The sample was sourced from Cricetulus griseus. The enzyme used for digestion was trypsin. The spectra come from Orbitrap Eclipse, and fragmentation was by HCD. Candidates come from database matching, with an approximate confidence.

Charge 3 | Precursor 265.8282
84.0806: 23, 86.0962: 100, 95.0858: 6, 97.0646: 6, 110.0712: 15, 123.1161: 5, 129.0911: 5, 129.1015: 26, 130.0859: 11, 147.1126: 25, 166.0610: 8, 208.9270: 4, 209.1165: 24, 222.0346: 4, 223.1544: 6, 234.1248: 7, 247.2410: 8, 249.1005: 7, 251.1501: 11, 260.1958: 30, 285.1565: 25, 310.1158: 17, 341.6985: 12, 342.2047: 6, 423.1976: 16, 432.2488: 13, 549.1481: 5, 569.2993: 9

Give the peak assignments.
y1 +K 147.1126
y2 +I 260.1958
y4 +GD 432.2488
y5 +H 569.2993
y5^2 285.1565
y6^2 +L 341.6985
y1-H2O 129.1015
y1-NH3 130.0859
LH-CO internal 223.1544
LH internal 251.1501
HGD internal 310.1158
LHGD internal 423.1976
imm(K-NH3) 84.0806
imm(L/I) 86.0962
imm(H) 110.0712

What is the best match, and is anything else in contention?
LLHGDIK [fairly confident, 95%]

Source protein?
Lymphokine-activated killer T-cell-originated protein kinase (Pbk, G3HNI7), residues 163 to 169 (other genes whose proteins hold it: 9).

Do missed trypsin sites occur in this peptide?
There are none.

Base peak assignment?
At m/z 86.0962 the ion is imm(L/I), which denotes the immonium ion of leucine or isoleucine.

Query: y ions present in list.
y1, y2, y4, y5 and y6.